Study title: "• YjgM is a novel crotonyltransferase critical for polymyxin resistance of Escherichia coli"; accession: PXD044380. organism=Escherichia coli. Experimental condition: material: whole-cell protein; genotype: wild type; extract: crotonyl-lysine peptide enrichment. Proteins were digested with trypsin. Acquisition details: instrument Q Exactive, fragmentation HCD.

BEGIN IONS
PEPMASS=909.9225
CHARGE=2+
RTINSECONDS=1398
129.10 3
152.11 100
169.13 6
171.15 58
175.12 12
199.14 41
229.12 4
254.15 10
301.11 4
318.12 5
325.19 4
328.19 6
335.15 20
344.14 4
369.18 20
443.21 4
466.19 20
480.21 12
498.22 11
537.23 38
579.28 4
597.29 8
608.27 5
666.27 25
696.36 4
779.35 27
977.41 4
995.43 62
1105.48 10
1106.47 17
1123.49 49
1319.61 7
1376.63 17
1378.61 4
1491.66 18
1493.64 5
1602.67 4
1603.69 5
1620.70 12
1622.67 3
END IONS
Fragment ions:
| m/z | ion |
|---|---|
| 175.12 | y1 +R |
| 335.15 | y2 +C(+57.02) |
| 466.19 | y3 +M |
| 537.23 | y4 +A |
| 666.27 | y5 +E |
| 779.35 | y6 +L |
| 995.43 | y8 +SE |
| 498.22 | y8^2+ |
| 1123.49 | y9 +Q |
| 1319.61 | y10 +K(+68.03) |
| 1376.63 | y11 +G |
| 1491.66 | y12 +D |
| 1620.70 | y13 +E |
| 199.14 | b2 +VV |
| 328.19 | b3 +E |
| 443.21 | b4 +D |
| 696.36 | b6 +GK(+68.03) |
| 318.12 | y2-NH3 |
| 977.41 | y8-H2O |
| 1105.48 | y9-H2O |
| 1106.47 | y9-NH3 |
| 171.15 | a2 |
| 229.12 | int. VE |
| 254.15 | int. GK(+68.03) |
| 325.19 | int. K(+68.03)Q |
| 344.14 | int. VED |
| 369.18 | int. DGK(+68.03) |
Suggested sequence: VVEDGK(+68.03)QSELEAMC(+57.02)R (confidence 0.99)
Mods: crotonylation on K6 and carbamidomethylation on C14
Calculated mass: 1817.8288 Da
Mass error: +0.9 ppm
Share of listed intensity explained: 76%
Backbone bonds with an ion: 12 of 14
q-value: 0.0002
Source protein: Phosphoenolpyruvate carboxylase (ppc, Q8X743)
Residues: 741-755
Observed mass: 1817.830 Da
Order taken from the database: S8-E9